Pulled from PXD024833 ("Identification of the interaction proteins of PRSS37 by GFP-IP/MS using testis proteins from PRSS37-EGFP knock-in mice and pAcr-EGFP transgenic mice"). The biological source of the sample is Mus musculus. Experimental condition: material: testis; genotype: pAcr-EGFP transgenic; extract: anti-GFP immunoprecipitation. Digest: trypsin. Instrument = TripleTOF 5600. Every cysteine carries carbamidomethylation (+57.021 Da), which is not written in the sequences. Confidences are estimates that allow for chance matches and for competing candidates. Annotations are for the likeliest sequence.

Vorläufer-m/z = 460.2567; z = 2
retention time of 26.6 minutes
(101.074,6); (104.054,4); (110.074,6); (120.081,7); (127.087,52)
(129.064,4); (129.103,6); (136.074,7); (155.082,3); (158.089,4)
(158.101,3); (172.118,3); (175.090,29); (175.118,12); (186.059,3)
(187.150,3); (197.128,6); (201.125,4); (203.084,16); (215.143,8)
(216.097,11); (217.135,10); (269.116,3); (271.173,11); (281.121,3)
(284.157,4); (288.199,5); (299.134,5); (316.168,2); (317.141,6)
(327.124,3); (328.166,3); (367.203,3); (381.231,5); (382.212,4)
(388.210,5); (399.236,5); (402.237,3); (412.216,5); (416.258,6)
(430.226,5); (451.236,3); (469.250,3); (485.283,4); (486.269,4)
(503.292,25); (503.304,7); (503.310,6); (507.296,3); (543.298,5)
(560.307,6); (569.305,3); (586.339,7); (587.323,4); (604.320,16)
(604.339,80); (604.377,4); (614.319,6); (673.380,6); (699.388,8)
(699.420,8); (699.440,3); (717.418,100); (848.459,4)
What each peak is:
175.118 y1
288.199 y2
416.258 y3
503.292 y4
604.339 y5
717.418 y6
848.459 y7
203.084 b2
316.168 b3
158.089 y1-NH3
271.173 y2-NH3
399.236 y3-NH3
485.283 y4-H2O
486.269 y4-NH3
699.420 y6-H2O
175.090 a2
216.097 int(SQ)
299.134 int(TSQ-H2O)
317.141 int(TSQ)
430.226 int(LTSQ)
104.054 imm. M
Likeliest peptide: AMLTSQIR
Match probability: 0.99
Modifications: none; Molecular formula: C38H70N12O12S; Calculated monoisotopic mass: 918.4957 Da; Error: +3.4 ppm; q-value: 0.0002; Measured neutral mass: 918.499 Da; Order not shown by the fragments: none